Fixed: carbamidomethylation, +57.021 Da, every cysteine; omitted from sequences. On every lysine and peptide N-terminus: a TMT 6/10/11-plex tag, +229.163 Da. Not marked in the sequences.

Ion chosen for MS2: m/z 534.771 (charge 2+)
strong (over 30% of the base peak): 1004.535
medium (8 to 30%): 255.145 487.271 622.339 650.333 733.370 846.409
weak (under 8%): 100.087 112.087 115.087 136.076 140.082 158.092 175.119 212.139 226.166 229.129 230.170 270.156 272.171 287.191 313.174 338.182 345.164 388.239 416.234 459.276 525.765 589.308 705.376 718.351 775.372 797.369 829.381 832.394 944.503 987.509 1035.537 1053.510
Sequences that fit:
  GEAYM[Oxidation]PR: confident
Modified residues: oxidation on M5
Elemental formula: C43[13C]4H74N11[15N]O14S
Matched intensity: 45%
Bond coverage: 6 of 6
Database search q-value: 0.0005
Neutral mass: 1067.527 Da
Peak annotations:
175.119,y1
272.171,y2
287.191,b1
416.234,b2
487.271,b3
650.333,b4
797.369,b5
158.092,y1-NH3
255.145,y2-NH3
589.308,y5-CH4SO
718.351,y6-CH4SO
733.370,b5-CH4SO
388.239,a2
459.276,a3
622.339,a4
525.765,prec-H2O++
112.087,immonium R-NH3
136.076,immonium Y
230.170,whole tag

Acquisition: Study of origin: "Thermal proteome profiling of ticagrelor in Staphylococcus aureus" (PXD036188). Species sampled: Staphylococcus aureus. The sample: tmt mix: ticagrelor doses and temperatures (2D thermal proteome profiling). Digested with trypsin. Run on Q Exactive.